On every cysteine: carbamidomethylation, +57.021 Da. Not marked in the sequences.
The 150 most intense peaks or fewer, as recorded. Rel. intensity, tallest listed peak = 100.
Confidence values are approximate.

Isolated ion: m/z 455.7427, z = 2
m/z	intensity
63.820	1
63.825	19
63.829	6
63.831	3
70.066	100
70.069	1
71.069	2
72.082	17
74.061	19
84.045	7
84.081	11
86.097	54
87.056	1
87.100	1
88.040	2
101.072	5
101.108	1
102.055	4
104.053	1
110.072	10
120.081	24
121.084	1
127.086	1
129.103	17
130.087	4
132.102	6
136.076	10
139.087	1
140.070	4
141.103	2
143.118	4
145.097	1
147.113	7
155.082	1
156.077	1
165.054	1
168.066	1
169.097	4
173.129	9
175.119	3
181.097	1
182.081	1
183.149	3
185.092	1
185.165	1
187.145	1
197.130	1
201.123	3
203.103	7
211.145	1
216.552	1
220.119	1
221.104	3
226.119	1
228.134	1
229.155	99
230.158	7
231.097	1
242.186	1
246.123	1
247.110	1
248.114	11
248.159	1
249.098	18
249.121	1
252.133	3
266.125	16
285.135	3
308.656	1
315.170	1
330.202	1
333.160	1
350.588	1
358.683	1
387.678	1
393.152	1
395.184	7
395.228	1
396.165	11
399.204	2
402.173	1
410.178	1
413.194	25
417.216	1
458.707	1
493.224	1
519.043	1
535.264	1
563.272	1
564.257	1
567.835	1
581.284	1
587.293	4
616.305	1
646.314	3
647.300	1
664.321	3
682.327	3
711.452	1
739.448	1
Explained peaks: 132.10 -> y1+ +L, 229.16 -> y2+ +P, 330.20 -> y3+ +T, 266.13 -> b2+ +QH, 413.19 -> b3+ +F, 581.28 -> b5+ +PA, 682.33 -> b6+ +T, 211.15 -> y2-H2O+, 248.11 -> b2-H2O+, 249.10 -> b2-NH3+, 395.18 -> b3-H2O+, 396.17 -> b3-NH3+, 493.22 -> b4-NH3+, 563.27 -> b5-H2O+, 564.26 -> b5-NH3+, 664.32 -> b6-H2O+, 333.16 -> b6-NH3++, 101.07 -> a1+, 141.10 -> int PA-CO, 169.10 -> int PA, 285.14 -> int HF, 417.22 -> int FPAT, 70.07 -> P immonium, 74.06 -> T immonium, 84.05 -> Q-NH3 immonium, 86.10 -> L/I immonium, 110.07 -> H immonium, 120.08 -> F immonium, 71.07 -> P immonium 13C, 87.10 -> L/I immonium 13C, 121.08 -> F immonium 13C, 230.16 -> y2+ 13C
First choice: QHFPATPL
Probability: 95%
Next best: none in contention
Explained intensity: 70% | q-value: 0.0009 | Taxon: Mus musculus | Neutral mass: 909.471 Da | Peptide ends: one end was not made by the enzyme

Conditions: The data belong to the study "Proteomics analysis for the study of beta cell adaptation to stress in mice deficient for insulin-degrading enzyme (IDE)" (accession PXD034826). Sampled organism(s): Mus musculus. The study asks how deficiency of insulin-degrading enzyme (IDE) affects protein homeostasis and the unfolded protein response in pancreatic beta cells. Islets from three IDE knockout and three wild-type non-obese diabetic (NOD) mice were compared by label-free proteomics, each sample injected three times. The sample: strain: NOD; material: pancreatic islets. Peptides were generated by digestion with trypsin. The mass spectrometer used for acquisition was timsTOF. Fragment peaks have been charge-reduced to 1+ wherever their charge could be determined.